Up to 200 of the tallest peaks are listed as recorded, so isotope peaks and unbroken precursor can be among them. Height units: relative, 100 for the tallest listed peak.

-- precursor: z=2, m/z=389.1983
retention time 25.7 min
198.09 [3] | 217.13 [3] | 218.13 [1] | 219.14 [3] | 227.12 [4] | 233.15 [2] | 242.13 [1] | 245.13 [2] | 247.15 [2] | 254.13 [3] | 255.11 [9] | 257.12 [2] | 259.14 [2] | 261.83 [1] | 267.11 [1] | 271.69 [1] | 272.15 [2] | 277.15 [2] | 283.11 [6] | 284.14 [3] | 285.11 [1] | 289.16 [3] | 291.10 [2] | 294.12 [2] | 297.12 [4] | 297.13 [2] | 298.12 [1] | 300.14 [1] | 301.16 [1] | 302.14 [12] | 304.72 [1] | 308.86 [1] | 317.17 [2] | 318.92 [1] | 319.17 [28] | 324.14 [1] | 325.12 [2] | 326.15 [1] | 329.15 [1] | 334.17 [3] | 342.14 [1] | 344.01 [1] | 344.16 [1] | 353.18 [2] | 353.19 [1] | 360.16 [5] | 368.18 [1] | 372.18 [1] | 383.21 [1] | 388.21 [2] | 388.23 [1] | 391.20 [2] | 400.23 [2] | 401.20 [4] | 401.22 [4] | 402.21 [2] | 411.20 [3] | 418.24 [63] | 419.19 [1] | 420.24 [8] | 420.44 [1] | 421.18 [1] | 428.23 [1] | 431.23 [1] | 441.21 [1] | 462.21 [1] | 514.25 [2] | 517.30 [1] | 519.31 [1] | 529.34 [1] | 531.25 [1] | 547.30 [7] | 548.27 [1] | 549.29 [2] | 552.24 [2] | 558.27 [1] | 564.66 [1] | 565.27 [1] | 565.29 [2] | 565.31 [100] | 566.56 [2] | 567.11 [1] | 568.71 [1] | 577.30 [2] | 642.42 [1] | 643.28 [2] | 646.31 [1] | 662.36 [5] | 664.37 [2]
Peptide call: DPFVSGR - strong
Share of listed intensity explained: 63%
Bond coverage: 4 of 6
Residues the ladder does not order: S5-R7
Fragment assignments: 565.31: y5, 418.24: y4, 319.17: y3, 302.14: y3-NH3, 547.30: y5-H2O, 360.16: b3, 662.36: y6, 401.22: y4-NH3, 334.17: int(FVS), 400.23: y4-H2O, 391.20: int(FVSG), 342.14: b3-H2O, 431.23: int(PFVS), 441.21: b4-H2O

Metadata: The biological material was derived from Caulobacter vibrioides NA1000. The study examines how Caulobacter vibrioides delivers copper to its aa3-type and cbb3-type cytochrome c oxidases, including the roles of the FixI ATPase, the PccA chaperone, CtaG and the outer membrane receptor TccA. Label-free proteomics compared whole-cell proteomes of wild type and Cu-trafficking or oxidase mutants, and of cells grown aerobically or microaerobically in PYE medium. Experimental condition: strain: NA1000; material: whole cells. The proteins were cleaved with trypsin. These spectra were measured on timsTOF Pro.